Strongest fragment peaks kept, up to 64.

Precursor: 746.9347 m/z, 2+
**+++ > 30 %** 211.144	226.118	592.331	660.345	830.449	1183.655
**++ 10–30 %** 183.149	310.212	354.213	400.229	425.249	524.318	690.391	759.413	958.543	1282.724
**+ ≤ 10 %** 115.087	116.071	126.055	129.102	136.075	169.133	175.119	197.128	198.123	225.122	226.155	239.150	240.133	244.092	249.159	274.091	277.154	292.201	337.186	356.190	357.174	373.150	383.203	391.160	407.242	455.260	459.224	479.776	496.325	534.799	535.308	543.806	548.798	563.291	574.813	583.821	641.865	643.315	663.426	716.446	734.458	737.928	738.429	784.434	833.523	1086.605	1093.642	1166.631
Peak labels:
175.119: y(1)+ +R
400.229: y(3)+ +PQ
563.291: y(4)+ +Y
660.345: y(5)+ +P
759.413: y(6)+ +V
830.449: y(7)+ +A
958.543: y(8)+ +K
479.776: y(8)++
1086.605: y(9)+ +Q
543.806: y(9)++
1183.655: y(10)+ +P
592.331: y(10)++
1282.724: y(11)+ +V
641.865: y(11)++
690.391: y(12)++ +P
211.144: b(2)+ +LP
310.212: b(3)+ +V
734.458: b(7)+
833.523: b(8)+ +V
1093.642: b(10)+ +PY
383.203: y(3)-NH3+
643.315: y(5)-NH3+
1166.631: y(10)-NH3+
583.821: y(10)-NH3++
292.201: b(3)-H2O+
716.446: b(7)-H2O+
183.149: a(2)+
737.928: precursor-H2O++
169.133: internal PV-CO
197.128: internal PV
198.123: internal PQ-CO
226.118: internal PQ
354.213: internal PQK
425.249: internal PQKA
524.318: internal PQKAV
136.075: Y immonium
738.429: precursor-H2O++ M+1
First choice: LPVPQKAVPYPQR - 0.99
Mods: none | Molecular formula: C70H113N19O17 | Explained intensity: 88% | Bonds covered: 11 of 12 | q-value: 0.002 | Measured neutral mass: 1491.855 Da | Residues whose order the peaks leave open: P11-Q12

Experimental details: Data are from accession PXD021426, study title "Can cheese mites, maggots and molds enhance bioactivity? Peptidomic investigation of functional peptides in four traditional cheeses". Organisms in this study: Bos taurus and Ovis aries. Proteins were cut into peptides with trypsin. Spectra were acquired on Q Exactive.